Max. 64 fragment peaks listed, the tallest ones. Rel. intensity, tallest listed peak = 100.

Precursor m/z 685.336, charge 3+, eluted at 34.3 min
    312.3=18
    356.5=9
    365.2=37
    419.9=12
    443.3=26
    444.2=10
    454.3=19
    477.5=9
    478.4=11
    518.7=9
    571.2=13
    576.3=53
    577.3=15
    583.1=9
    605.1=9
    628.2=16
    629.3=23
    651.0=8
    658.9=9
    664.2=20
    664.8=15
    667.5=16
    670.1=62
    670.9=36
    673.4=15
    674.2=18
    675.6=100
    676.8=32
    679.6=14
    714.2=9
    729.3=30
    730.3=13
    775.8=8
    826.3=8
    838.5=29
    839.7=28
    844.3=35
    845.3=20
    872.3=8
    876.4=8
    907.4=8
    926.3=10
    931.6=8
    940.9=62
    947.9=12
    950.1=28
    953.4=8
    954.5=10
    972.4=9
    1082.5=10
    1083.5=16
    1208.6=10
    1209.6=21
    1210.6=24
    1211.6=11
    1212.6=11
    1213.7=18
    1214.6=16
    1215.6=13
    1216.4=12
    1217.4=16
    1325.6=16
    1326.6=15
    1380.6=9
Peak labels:
ion	m/z
y2	312.3
y3	443.3
y4	571.2
y5	628.2
y6	729.3
y6²⁺	365.2
y7	844.3
y8	972.4
y13²⁺	775.8
b3	576.3
b5	838.5
b6	953.4
b7	1082.5
b8	1210.6
b9	1325.6
b14²⁺	940.9
y7-H2O	826.3
b14-H2O²⁺	931.6
y3 iso1	444.2
b3 iso1	577.3
y6 iso1	730.3
y7 iso1	845.3
b8 iso1	1211.6
b9 iso1	1326.6
Proposed peptide: [TMTpro]-TVAVYS[Formyl]EQDTGQMHR (confidence 90%)
Modified residues: a TMTpro tag on the N-terminus and formylation on S6; Formula: C80[13C]7H137N23[15N]2O30S; Bond coverage: 12 of 14; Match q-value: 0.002

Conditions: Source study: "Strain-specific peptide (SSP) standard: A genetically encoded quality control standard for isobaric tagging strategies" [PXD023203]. The sample under study is from Mus musculus. Recorded for this sample: material: liver; mixed channels: liver from 8 mouse strains (129S1/SvImJ, A/J, C57BL/6J, CAST/EiJ, NOD/ShiLtJ, NZO/HlLtJ, PWK/PhJ, WSB/EiJ). Digestion of the proteins employed trypsin. Acquisition details: instrument Orbitrap Eclipse, fragmentation CID. Low-resolution MS/MS; allow 0.5 m/z on fragment masses.